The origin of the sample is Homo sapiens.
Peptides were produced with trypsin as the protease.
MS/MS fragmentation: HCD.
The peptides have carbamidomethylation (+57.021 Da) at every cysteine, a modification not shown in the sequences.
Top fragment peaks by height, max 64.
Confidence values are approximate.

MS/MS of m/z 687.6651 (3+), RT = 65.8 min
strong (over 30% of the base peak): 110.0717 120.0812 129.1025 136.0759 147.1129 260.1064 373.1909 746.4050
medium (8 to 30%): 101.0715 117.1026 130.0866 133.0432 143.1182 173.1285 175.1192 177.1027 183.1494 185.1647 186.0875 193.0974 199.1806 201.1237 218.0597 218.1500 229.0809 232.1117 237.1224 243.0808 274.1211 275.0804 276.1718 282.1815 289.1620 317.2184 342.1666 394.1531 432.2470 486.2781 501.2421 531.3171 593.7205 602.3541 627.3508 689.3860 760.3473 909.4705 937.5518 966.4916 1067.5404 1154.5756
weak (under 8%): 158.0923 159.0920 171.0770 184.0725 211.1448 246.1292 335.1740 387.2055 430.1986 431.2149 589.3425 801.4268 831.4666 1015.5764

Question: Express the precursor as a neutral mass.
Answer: 2059.973 Da [(m/z − 1.00728) × 3].

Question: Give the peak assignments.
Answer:
y1 147.1129
y2 218.1500
y3 317.2184
y4 432.2470
y5 531.3171
y6 602.3541
y7 689.3860
y8 746.4050
y9 909.4705
y10 966.4916
y11 1067.5404
y12 1154.5756
b2 260.1064
b3 373.1909
b4 486.2781
b7 760.3473
y1-H2O 129.1025
y1-NH3 130.0866
y2-NH3 201.1237
a2 232.1117
internal GC 218.0597
internal CL-CO 246.1292
internal CL 274.1211
internal GCG 275.0804
internal CLI 387.2055
imm F 120.0812
imm C(cam) 133.0432
imm Y 136.0759

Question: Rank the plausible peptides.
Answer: VCLIGCGFSTGYGSAVN(+0.98)VAK [99%]

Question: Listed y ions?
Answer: y1, y2, y3, y4, y5, y6, y7, y8, y9, y10, y11 and y12.